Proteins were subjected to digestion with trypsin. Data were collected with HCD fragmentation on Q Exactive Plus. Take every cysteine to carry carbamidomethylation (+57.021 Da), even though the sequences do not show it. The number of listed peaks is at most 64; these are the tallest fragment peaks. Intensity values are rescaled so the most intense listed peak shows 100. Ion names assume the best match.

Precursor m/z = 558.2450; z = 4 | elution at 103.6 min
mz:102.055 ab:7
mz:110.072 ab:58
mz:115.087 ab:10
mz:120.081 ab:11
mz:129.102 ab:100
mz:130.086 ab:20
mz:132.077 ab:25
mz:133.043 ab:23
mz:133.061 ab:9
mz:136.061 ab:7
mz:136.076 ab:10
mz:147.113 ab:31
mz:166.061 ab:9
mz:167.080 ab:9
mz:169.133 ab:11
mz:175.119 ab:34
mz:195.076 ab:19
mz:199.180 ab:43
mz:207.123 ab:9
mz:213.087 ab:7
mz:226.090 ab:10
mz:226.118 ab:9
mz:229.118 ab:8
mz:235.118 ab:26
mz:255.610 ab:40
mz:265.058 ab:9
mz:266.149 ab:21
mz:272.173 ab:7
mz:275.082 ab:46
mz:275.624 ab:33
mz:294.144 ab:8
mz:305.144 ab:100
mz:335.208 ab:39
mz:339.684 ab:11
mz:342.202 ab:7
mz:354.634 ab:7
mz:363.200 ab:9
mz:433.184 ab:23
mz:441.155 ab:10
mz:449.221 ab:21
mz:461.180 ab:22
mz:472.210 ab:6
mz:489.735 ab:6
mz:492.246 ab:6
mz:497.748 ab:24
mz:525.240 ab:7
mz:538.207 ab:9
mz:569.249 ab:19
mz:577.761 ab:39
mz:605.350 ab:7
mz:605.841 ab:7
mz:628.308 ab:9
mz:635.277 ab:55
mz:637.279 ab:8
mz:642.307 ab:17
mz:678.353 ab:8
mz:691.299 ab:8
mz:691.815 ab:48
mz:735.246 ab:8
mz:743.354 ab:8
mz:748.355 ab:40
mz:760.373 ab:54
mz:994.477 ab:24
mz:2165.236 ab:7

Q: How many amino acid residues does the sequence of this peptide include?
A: Number of residues: 18.

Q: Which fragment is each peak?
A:
y1+ +K: 147.113
y6+: 760.373
y7++ +H: 449.221
y8+ +P: 994.477
y8++: 497.748
y9++ +C: 577.761
y10++ +D: 635.277
y11++ +I: 691.815
y12++ +L: 748.355
b2+ +NC: 275.082
b6+: 735.246
y1-H2O+: 129.102
y1-NH3+: 130.086
y6-NH3+: 743.354
y9-NH3++: 569.249
b4-H3PO4+: 441.155
b5-H3PO4+: 538.207
b6-H3PO4+: 637.279
int. LID: 342.202
int. PS[Phospho]PV: 461.180
immonium H: 110.072
immonium C(cam): 133.043

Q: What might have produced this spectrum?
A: NCPS[Phospho]PVLIDCPHPNCNKK [0.99]

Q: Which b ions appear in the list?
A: b2 and b6.